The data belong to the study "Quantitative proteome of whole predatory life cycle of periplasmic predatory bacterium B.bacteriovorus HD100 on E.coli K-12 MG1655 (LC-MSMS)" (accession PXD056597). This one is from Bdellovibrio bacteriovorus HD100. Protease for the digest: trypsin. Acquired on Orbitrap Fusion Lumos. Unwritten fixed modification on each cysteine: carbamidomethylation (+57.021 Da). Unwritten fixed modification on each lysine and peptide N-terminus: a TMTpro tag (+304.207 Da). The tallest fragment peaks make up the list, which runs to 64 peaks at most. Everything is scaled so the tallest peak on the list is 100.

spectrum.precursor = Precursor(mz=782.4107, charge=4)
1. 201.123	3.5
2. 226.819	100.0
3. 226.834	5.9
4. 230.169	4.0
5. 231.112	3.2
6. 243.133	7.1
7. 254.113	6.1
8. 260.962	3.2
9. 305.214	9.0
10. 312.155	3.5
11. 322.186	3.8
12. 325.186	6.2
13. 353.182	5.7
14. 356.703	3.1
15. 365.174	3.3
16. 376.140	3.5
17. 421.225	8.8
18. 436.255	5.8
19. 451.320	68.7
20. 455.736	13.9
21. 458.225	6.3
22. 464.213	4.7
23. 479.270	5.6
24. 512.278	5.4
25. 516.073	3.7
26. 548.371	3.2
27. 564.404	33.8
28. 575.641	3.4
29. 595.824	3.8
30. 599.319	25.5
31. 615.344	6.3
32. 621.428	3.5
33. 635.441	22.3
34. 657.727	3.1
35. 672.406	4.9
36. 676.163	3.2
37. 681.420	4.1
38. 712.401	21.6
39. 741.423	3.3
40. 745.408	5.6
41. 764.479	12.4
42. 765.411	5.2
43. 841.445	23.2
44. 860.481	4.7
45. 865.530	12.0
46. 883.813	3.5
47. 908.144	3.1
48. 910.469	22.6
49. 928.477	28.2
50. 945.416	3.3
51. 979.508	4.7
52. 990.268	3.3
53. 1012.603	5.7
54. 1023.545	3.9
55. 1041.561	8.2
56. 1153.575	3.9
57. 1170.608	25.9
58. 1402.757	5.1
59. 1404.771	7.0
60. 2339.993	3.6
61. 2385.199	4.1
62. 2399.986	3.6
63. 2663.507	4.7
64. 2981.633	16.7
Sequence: MYLESLEPSSVSSQGTNFTEALK
Probability correct: 0.99
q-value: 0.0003 | Protein: VWFA domain-containing protein (batB, Q6MJI4) | Order taken from the database: P8-N17
Annotation:
1. 201.123	3.5 "int(SL)"
2. 226.819	100.0 "?"
3. 226.834	5.9 "?"
4. 230.169	4.0 "?"
5. 231.112	3.2 "?"
6. 243.133	7.1 "int(LE)"
7. 254.113	6.1 "?"
8. 260.962	3.2 "?"
9. 305.214	9.0 "tag ion"
10. 312.155	3.5 "?"
11. 322.186	3.8 "?"
12. 325.186	6.2 "?"
13. 353.182	5.7 "?"
14. 356.703	3.1 "?"
15. 365.174	3.3 "?"
16. 376.140	3.5 "?"
17. 421.225	8.8 "?"
18. 436.255	5.8 "b(1)"
19. 451.320	68.7 "y(1)"
20. 455.736	13.9 "?"
21. 458.225	6.3 "int(PSSVS)"
22. 464.213	4.7 "int(TNFT)"
23. 479.270	5.6 "?"
24. 512.278	5.4 "?"
25. 516.073	3.7 "?"
26. 548.371	3.2 "?"
27. 564.404	33.8 "y(2)"
28. 575.641	3.4 "?"
29. 595.824	3.8 "?"
30. 599.319	25.5 "b(2)"
31. 615.344	6.3 "?"
32. 621.428	3.5 "?"
33. 635.441	22.3 "y(3)"
34. 657.727	3.1 "?"
35. 672.406	4.9 "?"
36. 676.163	3.2 "?"
37. 681.420	4.1 "?"
38. 712.401	21.6 "b(3)"
39. 741.423	3.3 "?"
40. 745.408	5.6 "?"
41. 764.479	12.4 "y(4)"
42. 765.411	5.2 "?"
43. 841.445	23.2 "b(4)"
44. 860.481	4.7 "?"
45. 865.530	12.0 "y(5)"
46. 883.813	3.5 "?"
47. 908.144	3.1 "?"
48. 910.469	22.6 "b(5)-H2O"
49. 928.477	28.2 "b(5)"
50. 945.416	3.3 "?"
51. 979.508	4.7 "?"
52. 990.268	3.3 "?"
53. 1012.603	5.7 "y(6)"
54. 1023.545	3.9 "b(6)-H2O"
55. 1041.561	8.2 "b(6)"
56. 1153.575	3.9 "?"
57. 1170.608	25.9 "b(7)"
58. 1402.757	5.1 "?"
59. 1404.771	7.0 "?"
60. 2339.993	3.6 "?"
61. 2385.199	4.1 "?"
62. 2399.986	3.6 "?"
63. 2663.507	4.7 "?"
64. 2981.633	16.7 "?"